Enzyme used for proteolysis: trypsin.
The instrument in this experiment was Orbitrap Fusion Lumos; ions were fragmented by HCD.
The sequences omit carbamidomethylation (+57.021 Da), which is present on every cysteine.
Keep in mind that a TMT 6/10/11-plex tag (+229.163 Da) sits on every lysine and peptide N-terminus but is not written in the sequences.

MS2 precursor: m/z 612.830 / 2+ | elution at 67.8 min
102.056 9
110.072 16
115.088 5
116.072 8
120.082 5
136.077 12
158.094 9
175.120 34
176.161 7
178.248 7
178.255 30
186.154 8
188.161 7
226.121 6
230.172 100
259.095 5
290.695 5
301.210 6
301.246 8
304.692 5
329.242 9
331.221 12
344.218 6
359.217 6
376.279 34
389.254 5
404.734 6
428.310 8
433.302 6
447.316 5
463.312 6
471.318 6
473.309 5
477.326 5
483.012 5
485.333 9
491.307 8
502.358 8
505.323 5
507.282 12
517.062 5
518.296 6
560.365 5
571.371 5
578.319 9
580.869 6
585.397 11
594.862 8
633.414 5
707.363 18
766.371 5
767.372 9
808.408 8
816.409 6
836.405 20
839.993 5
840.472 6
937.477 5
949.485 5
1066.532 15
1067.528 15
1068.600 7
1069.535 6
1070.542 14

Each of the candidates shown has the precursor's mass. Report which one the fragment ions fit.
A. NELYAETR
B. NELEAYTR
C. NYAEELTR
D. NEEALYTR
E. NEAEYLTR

Option: C; peptide: NYAEELTR. Matches (b and y ions) = 3 for A, 3 for B, 9 for C, 3 for D and 5 for E.

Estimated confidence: 0.99
What each peak is: {"230.172": "intact tag", "175.120": "y1", "836.405": "b5", "707.363": "b4", "136.077": "Imm-Y", "507.282": "b2", "578.319": "b3", "102.056": "Imm-E", "158.094": "y1-NH3", "808.408": "a5", "518.296": "y4", "344.218": "b1", "949.485": "b6", "389.254": "y3"}